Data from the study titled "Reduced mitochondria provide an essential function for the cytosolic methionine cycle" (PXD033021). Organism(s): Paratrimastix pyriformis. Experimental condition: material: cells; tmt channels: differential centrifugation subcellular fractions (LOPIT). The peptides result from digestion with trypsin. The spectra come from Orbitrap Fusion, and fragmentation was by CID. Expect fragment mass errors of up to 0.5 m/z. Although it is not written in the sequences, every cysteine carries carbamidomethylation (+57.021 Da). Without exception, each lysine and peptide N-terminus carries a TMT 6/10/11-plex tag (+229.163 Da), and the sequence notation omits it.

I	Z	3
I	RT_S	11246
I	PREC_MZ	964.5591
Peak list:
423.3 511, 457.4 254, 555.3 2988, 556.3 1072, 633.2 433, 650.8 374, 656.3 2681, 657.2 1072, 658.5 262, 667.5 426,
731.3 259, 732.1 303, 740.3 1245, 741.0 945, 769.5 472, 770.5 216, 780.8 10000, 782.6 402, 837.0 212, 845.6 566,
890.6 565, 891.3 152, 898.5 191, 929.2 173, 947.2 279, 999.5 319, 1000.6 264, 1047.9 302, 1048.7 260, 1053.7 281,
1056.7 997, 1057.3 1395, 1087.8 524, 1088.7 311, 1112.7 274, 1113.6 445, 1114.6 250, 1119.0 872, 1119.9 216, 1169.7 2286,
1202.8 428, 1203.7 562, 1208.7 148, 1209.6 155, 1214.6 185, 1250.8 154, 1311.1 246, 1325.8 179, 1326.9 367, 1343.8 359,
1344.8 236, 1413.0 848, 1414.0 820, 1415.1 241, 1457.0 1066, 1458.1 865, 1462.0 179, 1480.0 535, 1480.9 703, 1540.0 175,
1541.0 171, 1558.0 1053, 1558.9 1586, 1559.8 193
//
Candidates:
1) LNPLLPPLDPIPAQAITELTPWPR	99%
Modified residues: only the fixed ones
Calculated mass: 2890.6523 Da
Precursor error: +1.1 ppm
Intensity explained: 65%
Cleavages seen: 12 of 23
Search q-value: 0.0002
Source protein: Narbonolide/10-deoxymethynolide synthase PikA1 (PAPYR_8948, A0ABQ8U9J5)
Protein positions: 3209-3232
Precursor neutral mass: 2890.655 Da
Order not shown by the fragments: L1-N2, P3-L4, P6-L8, P10-I11, P12-A15, T17-E18, P21-W22, P23-R24
Peaks accounted for: 780.8: b5; 555.3: y4; 656.3: y5; 1169.7: y21^2+ or b20^2+; 740.3: y13^2+; 657.2: y5 13C; 556.3: y4 13C; 1056.7: y19^2+; 1119.0: b19^2+; 1413.0: b11; 1414.0: b11 13C; 845.6: y15^2+; 890.6: b15^2+; 1480.0: y13; 1087.8: b8; 769.5: y6; 1202.8: b9; 667.5: b4; 999.5: y8; 1088.7: b8 13C; 947.2: b16^2+; 1112.7: y9; 457.4: b2; 1311.1: b22^2+; 770.5: y6 13C